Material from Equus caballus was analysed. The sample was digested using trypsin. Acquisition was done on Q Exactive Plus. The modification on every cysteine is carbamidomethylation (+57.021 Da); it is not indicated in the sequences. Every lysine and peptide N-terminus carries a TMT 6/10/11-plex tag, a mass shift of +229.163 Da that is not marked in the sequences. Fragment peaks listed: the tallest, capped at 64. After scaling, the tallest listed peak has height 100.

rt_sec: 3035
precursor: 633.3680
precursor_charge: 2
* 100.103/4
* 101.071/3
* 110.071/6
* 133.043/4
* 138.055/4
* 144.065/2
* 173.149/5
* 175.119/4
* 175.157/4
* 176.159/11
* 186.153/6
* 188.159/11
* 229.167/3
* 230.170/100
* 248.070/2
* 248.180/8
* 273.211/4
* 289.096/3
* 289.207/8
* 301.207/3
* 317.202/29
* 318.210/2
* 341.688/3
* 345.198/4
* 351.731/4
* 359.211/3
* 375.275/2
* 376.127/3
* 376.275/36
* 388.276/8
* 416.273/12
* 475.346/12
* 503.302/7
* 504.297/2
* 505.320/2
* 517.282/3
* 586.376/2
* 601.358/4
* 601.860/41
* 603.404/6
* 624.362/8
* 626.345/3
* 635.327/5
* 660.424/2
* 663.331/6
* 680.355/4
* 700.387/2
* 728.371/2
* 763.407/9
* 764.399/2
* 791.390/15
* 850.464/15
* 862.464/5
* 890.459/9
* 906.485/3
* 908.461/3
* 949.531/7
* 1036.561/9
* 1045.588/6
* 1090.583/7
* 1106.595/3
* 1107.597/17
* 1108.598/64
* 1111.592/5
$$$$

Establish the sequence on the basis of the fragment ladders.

The uncharged mass of the precursor at m/z 633.3680 (2+) is 1264.721 Da.

y ions: C-terminus first, starting mass water plus a proton (19.018):
y1 376.275: +357.257 = K(+229.16)
y2 475.346: +99.071 = V
y3 603.404: +128.058 = Q
y5 850.464: +247.060 = maybe C(+57.02) + S; order not shown
y6 949.531: +99.067 = V
Whole peptide (MH+) minus the last y ion: 316.20 = S with the terminal +229.16

b-ion series, N-terminus onward, starting at 1.007 (a proton):
b1 317.202: +316.195 = S with the terminal +229.16
b2 416.273: +99.071 = V
b3 503.302: +87.029 = S
b4 663.331: +160.029 = C(+57.02)
b5 791.390: +128.059 = Q
b6 890.459: +99.069 = V
From the last b ion to the whole peptide (MH+ - H2O): 357.26 = K(+229.16)

The peptide assignment is SVSCQVK, for which the calculated mass is 1264.722 Da.

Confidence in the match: secure, 99%
Peak annotations: 230.17 intact tag, 376.28 y1, 317.20 b1, 791.39 b5, 850.46 y5, 416.27 b2, 475.35 y2, 890.46 b6, 388.28 a2, 289.21 a1, 624.36 p-H2O++, 503.30 b3, 949.53 y6, 603.40 y3, 663.33 b4, 862.46 a6, 133.04 imm(C(cam)), 101.07 imm(Q), 376.13 internal-SCQ, 586.38 y3-NH3